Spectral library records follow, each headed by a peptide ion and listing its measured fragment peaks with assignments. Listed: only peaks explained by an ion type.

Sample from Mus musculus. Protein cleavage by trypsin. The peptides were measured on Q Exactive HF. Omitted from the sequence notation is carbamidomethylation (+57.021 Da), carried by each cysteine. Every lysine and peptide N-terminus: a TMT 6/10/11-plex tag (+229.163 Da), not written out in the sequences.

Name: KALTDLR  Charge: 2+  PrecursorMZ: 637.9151
  112.0874 <5> [immonium R-NH3]
  157.1085 <2> [y1-H2O]
  158.0926 <8> [y1-NH3]
  175.1191 <41> [y1]
  230.1704 <67> [intact tag]
  270.1925 <2> [y2-H2O]
  271.1768 <7> [y2-NH3]
  288.2032 <100> [y2]
  403.2308 <1> [y3]
  436.8033 <2> [b4²⁺]
  494.3163 <15> [b5²⁺]
  559.4342 <4> [a1]
  587.4291 <13> [b1]
  629.4041 <3> [parent-NH3²⁺]
  630.4722 <2> [a2]
  658.4663 <6> [b2]
  688.3975 <3> [y6]
  743.5569 <3> [a3]
  771.5508 <4> [b3]
  844.6054 <2> [a4]
  872.5996 <3> [b4]
  987.6256 <31> [b5]
Estimated confidence: probable

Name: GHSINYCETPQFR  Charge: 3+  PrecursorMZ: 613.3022
  101.0716 <15> [immonium Q]
  102.0556 <10> [immonium E]
  110.0719 <26> [immonium H]
  112.0876 <7> [immonium R-NH3]
  120.0812 <28> [immonium F]
  133.0434 <16> [immonium C(cam)]
  136.0760 <76> [immonium Y]
  158.0927 <18> [y1-NH3]
  173.1288 <19> [int(SI-CO)]
  175.1192 <47> [y1]
  201.1239 <7> [int(SI)]
  212.6295 <46> [b2²⁺]
  226.1189 <40> [int(PQ)]
  230.1705 <77> [intact tag]
  247.1398 <28> [b3-H2O²⁺]
  256.1452 <52> [b3²⁺]
  274.1535 <7> [y4²⁺]
  287.1922 <25> [b1]
  290.0806 <10> [int(CE)]
  303.6822 <11> [b4-H2O²⁺]
  305.1611 <10> [y2-NH3]
  312.6875 <7> [b4²⁺]
  322.1878 <21> [y2]
  324.1017 <6> [int(YC)]
  360.7029 <12> [b5-H2O²⁺]
  369.7092 <35> [b5²⁺]
  373.1867 <11> [int(PQF)]
  391.1281 <10> [int(CET)]
  396.2562 <37> [a2]
  424.2512 <89> [b2]
  433.2214 <4> [y3-NH3]
  450.2457 <11> [y3]
  451.2416 <11> [b6²⁺]
  483.2893 <27> [a3]
  493.2729 <40> [b3-H2O]
  511.2835 <100> [b3]
  530.2732 <31> [y4-NH3]
  547.3007 <59> [y4]
  596.3745 <12> [a4]
  606.3602 <6> [b4-H2O]
  624.3685 <21> [b4]
  631.3240 <4> [y5-NH3]
  648.3486 <31> [y5]
  738.4124 <30> [b5]
  759.3790 <11> [y6-H2O]
  777.3912 <28> [y6]
  937.4208 <37> [y7]
  1100.4894 <12> [y8]
  1214.5262 <10> [y9]
Estimated confidence: confident

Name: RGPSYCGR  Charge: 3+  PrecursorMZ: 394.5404
  112.0875 <27> [immonium R-NH3]
  133.0434 <30> [immonium C(cam)]
  136.0760 <100> [immonium Y]
  155.0819 <10> [int(GP)]
  158.0927 <32> [y1-NH3]
  175.1192 <53> [y1]
  193.6396 <25> [b1²⁺]
  214.1294 <2> [y2-H2O]
  215.1146 <10> [y2-NH3]
  218.0595 <11> [int(CG)]
  230.1706 <37> [intact tag]
  232.1409 <31> [y2]
  242.1134 <3> [int(GPS)]
  314.1924 <15> [b4²⁺]
  324.1009 <8> [int(YC)]
  370.1640 <2> [y6²⁺]
  375.1450 <20> [y3-NH3]
  392.1715 <65> [y3]
  426.2668 <100> [b2-NH3]
  475.7402 <3> [b6²⁺]
  538.2078 <3> [y4-NH3]
  555.2357 <43> [y4]
  610.3512 <29> [b4-NH3]
  624.2568 <9> [y5-H2O]
  642.2664 <41> [y5]
  739.3199 <13> [y6]
  773.4138 <5> [b5-NH3]
  796.3422 <26> [y7]
Estimated confidence: confident